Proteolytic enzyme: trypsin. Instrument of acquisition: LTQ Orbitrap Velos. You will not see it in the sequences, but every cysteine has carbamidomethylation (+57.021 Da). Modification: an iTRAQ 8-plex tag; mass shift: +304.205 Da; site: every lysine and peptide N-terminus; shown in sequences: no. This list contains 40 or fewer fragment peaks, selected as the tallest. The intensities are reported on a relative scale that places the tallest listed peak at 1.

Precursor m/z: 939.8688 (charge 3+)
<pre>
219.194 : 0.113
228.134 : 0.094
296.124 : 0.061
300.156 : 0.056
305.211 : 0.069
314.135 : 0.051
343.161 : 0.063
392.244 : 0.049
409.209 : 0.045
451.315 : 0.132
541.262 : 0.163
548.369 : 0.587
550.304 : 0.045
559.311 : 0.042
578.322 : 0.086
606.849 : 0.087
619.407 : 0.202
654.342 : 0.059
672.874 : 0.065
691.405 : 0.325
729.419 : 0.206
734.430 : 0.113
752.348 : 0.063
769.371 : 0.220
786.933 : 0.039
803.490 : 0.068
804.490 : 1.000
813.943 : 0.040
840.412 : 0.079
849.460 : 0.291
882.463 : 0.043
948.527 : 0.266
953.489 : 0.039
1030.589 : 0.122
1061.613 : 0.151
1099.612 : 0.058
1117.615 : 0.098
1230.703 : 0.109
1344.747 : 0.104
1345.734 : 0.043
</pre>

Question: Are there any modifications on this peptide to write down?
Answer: No, there is none to report.

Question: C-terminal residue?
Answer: Residue: lysine (K).

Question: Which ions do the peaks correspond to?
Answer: [(451.315, "y1"), (548.369, "y2"), (619.407, "y3"), (734.430, "y4"), (849.460, "y5"), (948.527, "y6"), (1061.613, "y7"), (392.244, "b1"), (578.322, "b2"), (691.405, "b3"), (804.490, "b4"), (1030.589, "b6"), (1117.615, "b7"), (1230.703, "b8"), (1344.747, "b9"), (1099.612, "b7-H2O"), (228.134, "int(LN)"), (296.124, "int(PES-H2O)"), (300.156, "int(LDA)"), (314.135, "int(PES)"), (343.161, "int(NLD)"), (541.262, "int(PESLN)"), (654.342, "int(PESLNL)"), (305.211, "tag ion")]

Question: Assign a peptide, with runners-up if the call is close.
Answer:
  SWILPESLNLDALLVDDAPK: 99%

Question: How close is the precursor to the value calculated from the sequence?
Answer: Expected m/z 939.8668; deviation +2.1 ppm.

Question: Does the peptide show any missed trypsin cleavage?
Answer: Zero missed sites.

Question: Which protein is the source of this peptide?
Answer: snRNP core protein D1 (PHATRDRAFT_51100, B7G5J8), residues 67 to 86.